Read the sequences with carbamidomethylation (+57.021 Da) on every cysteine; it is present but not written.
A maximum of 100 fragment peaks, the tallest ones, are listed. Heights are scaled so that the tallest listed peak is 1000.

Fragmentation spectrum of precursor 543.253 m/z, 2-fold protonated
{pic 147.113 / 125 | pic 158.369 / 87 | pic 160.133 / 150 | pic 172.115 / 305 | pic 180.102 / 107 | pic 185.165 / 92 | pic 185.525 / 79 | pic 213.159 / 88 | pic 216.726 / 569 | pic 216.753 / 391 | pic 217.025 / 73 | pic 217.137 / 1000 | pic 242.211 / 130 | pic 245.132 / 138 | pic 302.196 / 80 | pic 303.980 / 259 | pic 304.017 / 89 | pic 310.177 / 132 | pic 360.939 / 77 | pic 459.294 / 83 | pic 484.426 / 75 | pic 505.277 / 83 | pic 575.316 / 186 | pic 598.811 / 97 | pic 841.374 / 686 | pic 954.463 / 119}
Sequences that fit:
- MISWEEYK, 98%
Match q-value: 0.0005; Protein match: Calumenin-A (calua, Q6IQP3); Location: 123-130; Species: Danio rerio; Neutral mass: 1084.491 Da; Order not shown by the fragments: S3-E6
Peaks accounted for: 147.11 -> y1, 310.18 -> y2, 841.37 -> y6, 954.46 -> y7, 245.13 -> b2, 217.14 -> a2

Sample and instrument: The sample was sourced from Danio rerio. Sample details: material: photoreceptor outer segments (retina); genotype: bbs1 knockout; time: adult, 5 months; extract: sucrose gradient enriched outer segments. Cleavage enzyme: trypsin. How were the spectra acquired? On Q Exactive HF, using HCD.